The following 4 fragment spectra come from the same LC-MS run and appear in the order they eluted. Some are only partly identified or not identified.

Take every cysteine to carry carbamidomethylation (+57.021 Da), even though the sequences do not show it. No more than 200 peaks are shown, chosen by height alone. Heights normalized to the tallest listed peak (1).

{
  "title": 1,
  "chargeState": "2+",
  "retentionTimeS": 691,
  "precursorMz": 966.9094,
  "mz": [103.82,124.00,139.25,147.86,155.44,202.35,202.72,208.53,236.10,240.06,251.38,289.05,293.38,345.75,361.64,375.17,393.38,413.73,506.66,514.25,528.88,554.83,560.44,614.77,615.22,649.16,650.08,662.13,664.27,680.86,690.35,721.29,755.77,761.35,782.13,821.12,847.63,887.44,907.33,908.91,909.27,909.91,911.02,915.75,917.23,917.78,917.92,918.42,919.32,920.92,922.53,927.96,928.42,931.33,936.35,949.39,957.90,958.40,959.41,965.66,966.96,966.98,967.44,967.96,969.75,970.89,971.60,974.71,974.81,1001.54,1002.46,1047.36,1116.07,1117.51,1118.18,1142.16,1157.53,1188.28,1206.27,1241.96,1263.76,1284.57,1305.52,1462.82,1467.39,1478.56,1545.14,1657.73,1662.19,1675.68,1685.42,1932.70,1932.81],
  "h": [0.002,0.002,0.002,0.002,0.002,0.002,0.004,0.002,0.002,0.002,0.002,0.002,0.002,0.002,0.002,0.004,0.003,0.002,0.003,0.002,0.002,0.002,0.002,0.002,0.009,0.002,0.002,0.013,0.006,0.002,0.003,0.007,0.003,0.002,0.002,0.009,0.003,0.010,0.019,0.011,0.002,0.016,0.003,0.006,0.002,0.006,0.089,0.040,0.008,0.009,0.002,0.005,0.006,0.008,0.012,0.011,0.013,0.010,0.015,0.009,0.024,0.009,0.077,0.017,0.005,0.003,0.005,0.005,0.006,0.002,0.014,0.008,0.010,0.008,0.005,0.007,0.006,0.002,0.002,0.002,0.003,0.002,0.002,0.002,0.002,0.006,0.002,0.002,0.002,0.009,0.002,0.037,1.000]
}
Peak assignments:
- 931.33: y(8)
- 1675.68: y(15)
- 887.44: b(8)
- 1002.46: b(9) +D
- 1117.51: b(10) +D
- 614.77: b(11)-H2O^2
- 917.92: precursor-H3PO4^2
- 957.90: precursor-H2O^2
- 1932.81: precursor
- 918.42: precursor-H3PO4^2 13C
- 958.40: precursor-H2O^2 13C
What it could be:
1. KETVETAQDDETSS[Phospho]QGK (confidence 25%)
2. KETVETAQDDETS[Phospho]SQGK (confidence 20%)
3. KETVETAQDDET[Phospho]SSQGK (confidence 10%)
The site of the modification is ambiguous.

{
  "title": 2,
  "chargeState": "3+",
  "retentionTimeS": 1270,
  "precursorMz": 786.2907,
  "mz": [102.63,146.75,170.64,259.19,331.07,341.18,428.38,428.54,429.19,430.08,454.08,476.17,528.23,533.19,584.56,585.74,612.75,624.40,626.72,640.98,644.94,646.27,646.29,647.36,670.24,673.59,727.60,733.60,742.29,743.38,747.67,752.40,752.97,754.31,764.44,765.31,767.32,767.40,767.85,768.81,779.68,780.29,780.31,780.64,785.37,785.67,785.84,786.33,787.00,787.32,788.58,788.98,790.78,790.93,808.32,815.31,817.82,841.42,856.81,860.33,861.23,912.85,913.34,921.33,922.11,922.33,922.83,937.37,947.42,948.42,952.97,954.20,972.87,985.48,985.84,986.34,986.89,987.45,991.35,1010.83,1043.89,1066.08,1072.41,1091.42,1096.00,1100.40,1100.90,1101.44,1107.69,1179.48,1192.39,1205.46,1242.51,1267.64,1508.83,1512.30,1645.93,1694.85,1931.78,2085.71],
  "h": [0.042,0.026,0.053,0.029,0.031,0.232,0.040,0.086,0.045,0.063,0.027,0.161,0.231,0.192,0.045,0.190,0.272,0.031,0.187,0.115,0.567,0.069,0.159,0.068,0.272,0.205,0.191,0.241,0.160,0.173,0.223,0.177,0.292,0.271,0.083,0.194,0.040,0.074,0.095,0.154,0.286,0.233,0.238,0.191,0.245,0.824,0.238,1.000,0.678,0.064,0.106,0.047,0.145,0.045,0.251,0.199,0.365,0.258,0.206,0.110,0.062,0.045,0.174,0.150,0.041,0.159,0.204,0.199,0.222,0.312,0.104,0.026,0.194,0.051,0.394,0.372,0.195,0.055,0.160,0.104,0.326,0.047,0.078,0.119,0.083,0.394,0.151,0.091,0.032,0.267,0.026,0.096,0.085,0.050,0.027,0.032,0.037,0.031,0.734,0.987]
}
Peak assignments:
- 670.24: y(11)^2
- 856.81: y(14)^2 +DEE
- 921.33: y(15)^2 +E
- 985.84: y(16)^2 +E
- 2085.71: y(17) +D
- 528.23: y(9)-H3PO4^2
- 585.74: y(10)-H3PO4^2
- 790.78: y(13)-NH3^2
- 1101.44: y(19)-H3PO4^2
- 742.29: b(7)-H2O
- 780.29: precursor-H2O^3
- 986.34: y(16)^2 13C
What it could be:
1. GTLDEEDEEADS[Phospho]DTDDIDHR (confidence 60%)
2. GTLDEEDEEADSDT[Phospho]DDIDHR (confidence 25%)
The site of the modification is ambiguous.

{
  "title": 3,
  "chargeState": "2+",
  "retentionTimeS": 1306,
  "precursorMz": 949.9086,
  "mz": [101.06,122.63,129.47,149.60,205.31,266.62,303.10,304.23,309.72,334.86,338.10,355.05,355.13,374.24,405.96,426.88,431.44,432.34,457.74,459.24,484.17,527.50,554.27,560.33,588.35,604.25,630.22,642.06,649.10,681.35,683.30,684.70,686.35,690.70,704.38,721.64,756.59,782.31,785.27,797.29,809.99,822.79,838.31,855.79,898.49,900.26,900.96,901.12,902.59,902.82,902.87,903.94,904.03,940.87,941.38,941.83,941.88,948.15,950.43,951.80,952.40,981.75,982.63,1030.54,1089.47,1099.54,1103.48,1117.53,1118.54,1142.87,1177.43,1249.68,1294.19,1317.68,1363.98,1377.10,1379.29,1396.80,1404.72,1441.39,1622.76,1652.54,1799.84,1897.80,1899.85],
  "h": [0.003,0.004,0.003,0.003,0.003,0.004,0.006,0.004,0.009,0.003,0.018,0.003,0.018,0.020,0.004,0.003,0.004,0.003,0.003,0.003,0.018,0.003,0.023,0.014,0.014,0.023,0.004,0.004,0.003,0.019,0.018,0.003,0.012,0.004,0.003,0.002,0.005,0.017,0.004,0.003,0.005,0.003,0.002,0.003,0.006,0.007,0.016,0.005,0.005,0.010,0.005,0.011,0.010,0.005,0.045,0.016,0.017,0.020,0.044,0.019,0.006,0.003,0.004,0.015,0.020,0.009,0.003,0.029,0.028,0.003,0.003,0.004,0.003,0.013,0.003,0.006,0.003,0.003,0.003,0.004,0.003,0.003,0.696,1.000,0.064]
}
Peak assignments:
- 374.24: y(3) +VQK
- 560.33: y(4) +W
- 1117.53: y(9)
- 782.31: b(6)
- 941.38: precursor-NH3^2
- 941.88: precursor-NH3^2 13C
- 1118.54: y(9) 13C
What it could be:
1. S[Phospho]RQVCADPSEEWVQK (confidence 60%)

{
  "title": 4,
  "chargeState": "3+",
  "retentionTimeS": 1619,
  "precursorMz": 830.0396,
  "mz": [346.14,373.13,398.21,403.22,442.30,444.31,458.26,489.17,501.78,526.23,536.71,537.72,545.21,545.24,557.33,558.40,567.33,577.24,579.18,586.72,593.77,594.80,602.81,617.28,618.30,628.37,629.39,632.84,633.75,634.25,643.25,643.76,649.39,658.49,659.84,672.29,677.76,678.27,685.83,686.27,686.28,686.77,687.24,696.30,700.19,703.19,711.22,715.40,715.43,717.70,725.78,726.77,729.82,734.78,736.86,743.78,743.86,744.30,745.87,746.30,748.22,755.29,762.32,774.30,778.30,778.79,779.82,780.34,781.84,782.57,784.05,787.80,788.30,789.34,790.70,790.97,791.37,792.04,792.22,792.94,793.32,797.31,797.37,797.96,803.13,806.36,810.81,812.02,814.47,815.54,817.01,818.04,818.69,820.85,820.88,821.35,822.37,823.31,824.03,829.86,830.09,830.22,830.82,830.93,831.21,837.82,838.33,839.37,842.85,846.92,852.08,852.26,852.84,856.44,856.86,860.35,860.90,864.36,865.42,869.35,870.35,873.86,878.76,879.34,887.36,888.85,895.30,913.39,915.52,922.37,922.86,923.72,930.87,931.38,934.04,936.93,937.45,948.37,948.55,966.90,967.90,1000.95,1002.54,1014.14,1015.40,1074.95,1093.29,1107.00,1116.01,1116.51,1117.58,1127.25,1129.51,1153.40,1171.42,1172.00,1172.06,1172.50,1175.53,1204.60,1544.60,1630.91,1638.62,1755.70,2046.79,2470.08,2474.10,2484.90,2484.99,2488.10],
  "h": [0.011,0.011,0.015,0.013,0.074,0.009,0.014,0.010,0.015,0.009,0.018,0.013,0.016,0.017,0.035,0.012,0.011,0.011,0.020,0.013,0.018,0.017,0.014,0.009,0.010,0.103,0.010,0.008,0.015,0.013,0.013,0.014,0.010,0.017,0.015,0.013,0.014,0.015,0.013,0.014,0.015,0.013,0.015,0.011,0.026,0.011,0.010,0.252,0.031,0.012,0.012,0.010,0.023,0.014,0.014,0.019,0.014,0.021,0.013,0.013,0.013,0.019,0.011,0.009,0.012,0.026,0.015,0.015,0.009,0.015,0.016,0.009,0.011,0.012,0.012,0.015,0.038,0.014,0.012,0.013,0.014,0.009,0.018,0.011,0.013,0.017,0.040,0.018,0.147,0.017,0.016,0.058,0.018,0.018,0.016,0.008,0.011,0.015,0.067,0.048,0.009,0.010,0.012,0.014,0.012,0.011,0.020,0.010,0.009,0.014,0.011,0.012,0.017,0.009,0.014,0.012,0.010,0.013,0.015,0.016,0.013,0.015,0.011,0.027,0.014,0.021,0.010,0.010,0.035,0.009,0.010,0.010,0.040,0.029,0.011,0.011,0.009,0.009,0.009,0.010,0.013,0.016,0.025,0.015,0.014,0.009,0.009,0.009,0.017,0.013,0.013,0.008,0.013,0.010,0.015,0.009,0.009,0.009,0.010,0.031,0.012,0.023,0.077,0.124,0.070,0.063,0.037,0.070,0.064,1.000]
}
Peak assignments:
- 442.30: y(4)
- 557.33: y(5) +D
- 628.37: y(6) +A
- 715.40: y(7) +S
- 814.47: y(8) +V
- 915.52: y(9) +T
- 458.26: y(9)^2
- 1002.54: y(10) +S
- 501.78: y(10)^2
- 1117.58: y(11) +D
- 1204.60: y(12) +S
- 602.81: y(12)^2
- 489.17: b(4)
- 617.28: b(5) +K
- 1171.42: b(10)
- 686.27: b(12)^2 +LS
- 743.78: b(13)^2 +D
- 837.82: b(15)^2 +ST
- 887.36: b(16)^2 +V
- 930.87: b(17)^2 +S
- 2046.79: b(19) +AD
- 736.86: y(15)-NH3^2
- 1107.00: y(21)-NH3^2
- 1153.40: b(10)-H2O
- 593.77: b(11)-H3PO4^2
- 633.75: b(11)-H2O^2
- 677.76: b(12)-NH3^2
- 734.78: b(13)-H2O^2
- 778.30: b(14)-H2O^2
- 778.79: b(14)-NH3^2
- 1755.70: b(16)-H2O
- 922.37: b(17)-NH3^2
- 1015.40: b(19)-NH3^2
- 797.37: precursor-H3PO4^3
- 824.03: precursor-H2O^3
- 2488.10: precursor
- 634.25: b(11)-H2O^2 13C
- 686.77: b(12)^2 13C
- 838.33: b(15)^2 13C
- 931.38: b(17)^2 13C
What it could be:
1. EEETKTS[Phospho]NGDLSDSTVSADPVVK (confidence 35%)
2. EEETKT[Phospho]SNGDLSDSTVSADPVVK (confidence 25%)
3. EEET[Phospho]KTSNGDLSDSTVSADPVVK (confidence 25%)
The site of the modification is ambiguous.

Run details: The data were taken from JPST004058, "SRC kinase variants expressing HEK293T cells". The sample was obtained from Homo sapiens. Sample details: strain: HEK293T; material: cell lysate; extract: TiO2 phosphopeptide enrichment; genotype: GFP only (control). For digestion, trypsin was used.